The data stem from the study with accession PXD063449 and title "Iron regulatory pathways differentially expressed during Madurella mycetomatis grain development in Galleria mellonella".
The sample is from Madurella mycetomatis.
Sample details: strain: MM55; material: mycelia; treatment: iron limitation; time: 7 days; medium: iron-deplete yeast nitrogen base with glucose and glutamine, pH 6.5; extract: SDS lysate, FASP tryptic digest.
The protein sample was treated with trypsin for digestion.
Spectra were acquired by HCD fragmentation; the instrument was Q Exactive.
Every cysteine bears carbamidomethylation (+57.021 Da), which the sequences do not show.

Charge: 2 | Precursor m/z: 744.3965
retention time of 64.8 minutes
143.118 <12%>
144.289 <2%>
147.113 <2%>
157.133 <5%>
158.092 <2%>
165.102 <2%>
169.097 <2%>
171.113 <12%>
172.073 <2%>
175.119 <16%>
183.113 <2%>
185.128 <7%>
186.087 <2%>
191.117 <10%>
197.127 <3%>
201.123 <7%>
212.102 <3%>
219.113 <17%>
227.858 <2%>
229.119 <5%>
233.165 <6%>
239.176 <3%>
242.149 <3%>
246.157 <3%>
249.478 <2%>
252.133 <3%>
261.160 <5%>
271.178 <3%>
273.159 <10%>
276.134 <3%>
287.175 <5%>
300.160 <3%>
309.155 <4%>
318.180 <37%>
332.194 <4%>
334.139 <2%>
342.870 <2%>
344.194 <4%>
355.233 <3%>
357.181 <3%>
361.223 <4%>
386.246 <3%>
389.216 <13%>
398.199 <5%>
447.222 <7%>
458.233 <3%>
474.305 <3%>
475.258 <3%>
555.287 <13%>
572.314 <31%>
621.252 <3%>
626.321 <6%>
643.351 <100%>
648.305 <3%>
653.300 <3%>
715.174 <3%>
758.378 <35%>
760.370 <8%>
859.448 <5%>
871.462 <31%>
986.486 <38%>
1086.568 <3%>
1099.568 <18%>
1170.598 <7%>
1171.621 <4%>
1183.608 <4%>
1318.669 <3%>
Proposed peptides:
1) GIFALDIDAPTQAR, secure
Modifications: none
Calculated monoisotopic mass: 1486.7780 Da
Intensity explained: 79%
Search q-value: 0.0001
Protein: Multifunctional tryptophan biosynthesis protein (MMYC01_204301, A0A175W6V1)
Position in protein: 311-324
Taxon: Madurella mycetomatis
Precursor neutral mass: 1486.778 Da
Explained peaks: 643.351 = y6 | 986.486 = y9 | 318.180 = b3 | 758.378 = y7 | 871.462 = y8 | 572.314 = y5 | 1099.568 = y10 | 219.113 = int FA | 175.119 = y1 | 555.287 = y5-NH3 | 389.216 = b4 | 143.118 = a2 | 171.113 = b2 | 191.117 = int FA-CO | 1170.598 = y11 | 447.222 = int FALD | 185.128 = int AL | 201.123 = int LD-CO | 233.165 = int IF-CO | 626.321 = y6-NH3 | 261.160 = int IF | 229.119 = int LD | 157.133 = int AL-CO | 361.223 = a4 | 332.194 = int IFA | 458.233 = y4-NH3 | 246.157 = y2 | 475.258 = y4 | 169.097 = int AP | 158.092 = y1-NH3